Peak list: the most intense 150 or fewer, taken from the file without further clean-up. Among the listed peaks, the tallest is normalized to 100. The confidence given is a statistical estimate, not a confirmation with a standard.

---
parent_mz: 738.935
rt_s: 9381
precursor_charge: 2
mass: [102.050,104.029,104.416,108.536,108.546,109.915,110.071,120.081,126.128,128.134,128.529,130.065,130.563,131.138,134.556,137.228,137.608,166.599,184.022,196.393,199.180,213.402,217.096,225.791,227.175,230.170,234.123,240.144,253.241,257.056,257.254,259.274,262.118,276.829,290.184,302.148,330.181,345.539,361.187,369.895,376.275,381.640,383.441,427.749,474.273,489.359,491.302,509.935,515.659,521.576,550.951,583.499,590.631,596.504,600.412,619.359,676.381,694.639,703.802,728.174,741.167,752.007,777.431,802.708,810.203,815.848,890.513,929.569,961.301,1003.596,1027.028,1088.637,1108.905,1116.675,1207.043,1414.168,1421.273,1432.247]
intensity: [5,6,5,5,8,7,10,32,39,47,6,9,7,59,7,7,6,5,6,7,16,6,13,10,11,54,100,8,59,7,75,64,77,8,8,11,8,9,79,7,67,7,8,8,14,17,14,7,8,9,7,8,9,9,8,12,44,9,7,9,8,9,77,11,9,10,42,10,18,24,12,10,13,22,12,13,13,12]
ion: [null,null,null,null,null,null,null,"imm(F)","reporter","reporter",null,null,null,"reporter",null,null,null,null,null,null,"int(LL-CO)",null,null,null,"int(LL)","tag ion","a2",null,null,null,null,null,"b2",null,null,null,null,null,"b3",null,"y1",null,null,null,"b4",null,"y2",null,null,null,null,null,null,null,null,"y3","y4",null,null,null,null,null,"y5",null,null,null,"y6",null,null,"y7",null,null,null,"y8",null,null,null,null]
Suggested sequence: NFVLLLTGQDK[TMT6plex] [almost certain]
Molecular formula: C65[13C]4H114N15[15N]O19
Source protein: Collagen, type VI, alpha (MGAL_10B022863, A0A8B6H779)

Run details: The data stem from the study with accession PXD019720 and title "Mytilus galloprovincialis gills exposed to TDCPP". Organism: Mytilus galloprovincialis. Experimental condition: run type: fraction series; material: gills; mixed conditions: control, solvent control (acetone) and TDCPP 10 µg/L at 7 and 28 days; extract: high pH reversed-phase peptide fraction; fraction: fraction 6. The digesting enzyme was trypsin. Analysis was carried out on LTQ Orbitrap Elite.